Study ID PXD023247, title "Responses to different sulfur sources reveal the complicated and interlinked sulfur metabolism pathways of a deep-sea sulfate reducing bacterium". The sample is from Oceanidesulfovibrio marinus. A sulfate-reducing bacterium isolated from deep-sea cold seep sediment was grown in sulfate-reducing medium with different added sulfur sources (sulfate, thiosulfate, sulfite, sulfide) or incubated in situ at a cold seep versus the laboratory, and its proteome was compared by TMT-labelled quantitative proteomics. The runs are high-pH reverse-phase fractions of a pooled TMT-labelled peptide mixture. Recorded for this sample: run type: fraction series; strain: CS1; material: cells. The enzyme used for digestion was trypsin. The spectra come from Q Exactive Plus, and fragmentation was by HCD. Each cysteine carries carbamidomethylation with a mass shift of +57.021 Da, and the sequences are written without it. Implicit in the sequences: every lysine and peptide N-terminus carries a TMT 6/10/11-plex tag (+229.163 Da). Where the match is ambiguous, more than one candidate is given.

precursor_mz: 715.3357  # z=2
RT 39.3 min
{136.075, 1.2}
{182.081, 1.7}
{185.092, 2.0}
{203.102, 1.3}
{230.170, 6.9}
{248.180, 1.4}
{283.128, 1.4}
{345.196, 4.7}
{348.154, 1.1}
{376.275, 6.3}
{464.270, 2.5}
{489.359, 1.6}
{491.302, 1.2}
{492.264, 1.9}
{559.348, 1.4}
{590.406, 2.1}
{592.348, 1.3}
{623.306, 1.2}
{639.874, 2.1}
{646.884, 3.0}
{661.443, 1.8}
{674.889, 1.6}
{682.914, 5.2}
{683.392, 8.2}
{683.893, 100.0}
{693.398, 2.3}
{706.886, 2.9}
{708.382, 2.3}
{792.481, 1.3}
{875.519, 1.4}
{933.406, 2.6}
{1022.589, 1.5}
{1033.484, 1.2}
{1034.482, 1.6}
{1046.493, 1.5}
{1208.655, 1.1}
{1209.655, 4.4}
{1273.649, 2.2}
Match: GNWCEGLTTY, moderate
Precursor neutral mass: 1428.657 Da
Peak identities: y1 (182.081), y2 (283.128), b6 (933.406), b7 (1046.493), immonium Y (136.075), cleaved tag (230.170)